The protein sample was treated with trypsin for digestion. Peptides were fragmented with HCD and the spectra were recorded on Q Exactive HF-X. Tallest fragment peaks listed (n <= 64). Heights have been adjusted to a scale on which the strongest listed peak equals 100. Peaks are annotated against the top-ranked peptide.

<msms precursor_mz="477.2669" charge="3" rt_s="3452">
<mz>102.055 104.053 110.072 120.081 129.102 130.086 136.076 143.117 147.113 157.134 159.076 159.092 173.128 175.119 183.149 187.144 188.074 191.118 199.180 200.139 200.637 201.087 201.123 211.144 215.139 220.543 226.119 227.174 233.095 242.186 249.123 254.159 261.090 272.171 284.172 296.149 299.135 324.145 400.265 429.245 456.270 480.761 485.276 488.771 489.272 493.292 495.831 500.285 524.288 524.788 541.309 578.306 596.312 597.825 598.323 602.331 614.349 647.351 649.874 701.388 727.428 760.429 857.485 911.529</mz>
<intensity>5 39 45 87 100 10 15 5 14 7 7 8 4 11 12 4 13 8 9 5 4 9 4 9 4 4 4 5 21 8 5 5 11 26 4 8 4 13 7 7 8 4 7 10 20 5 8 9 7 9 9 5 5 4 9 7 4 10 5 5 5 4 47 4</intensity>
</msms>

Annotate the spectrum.
y1+ +R at 175.119 | y2+ +P at 272.171 | y4+ +VE at 500.285 | y5+ +F at 647.351 | y6+ +L at 760.429 | y7+ +P at 857.485 | y7++ at 429.245 | y8++ +K at 493.292 | y11++ +EAL at 649.874 | b2+ +ME at 261.090 | y2-H2O+ at 254.159 | a2+ at 233.095 | internal-LFVE at 489.272 | immonium E at 102.055 | immonium M at 104.053 | immonium F at 120.081

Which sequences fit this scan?
MEALKPLFVEPR
Estimated confidence: 99%